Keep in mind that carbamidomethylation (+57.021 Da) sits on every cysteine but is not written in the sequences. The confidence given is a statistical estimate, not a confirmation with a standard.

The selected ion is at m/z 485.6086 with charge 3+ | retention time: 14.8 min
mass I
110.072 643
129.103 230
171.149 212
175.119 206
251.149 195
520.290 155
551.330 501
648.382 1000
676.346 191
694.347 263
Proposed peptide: HLVEASGLPPAHVK (fairly confident)
Calculated monoisotopic mass: 1453.8041 Da | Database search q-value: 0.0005 | Precursor neutral mass: 1453.804 Da | Residues whose order the peaks leave open: H1-L2, V3-G7, P10-K14
Annotated peaks:
imm. H: 110.072
y1-H2O: 129.103
b2: 251.149
y5: 551.330
y6: 648.382
b7-H2O: 676.346
b7: 694.347

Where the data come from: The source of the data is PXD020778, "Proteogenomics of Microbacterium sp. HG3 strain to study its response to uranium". Sample species: Microbacterium sp. The sample: strain: HG3. Proteolytic enzyme: trypsin. MS instrument: Q Exactive HF.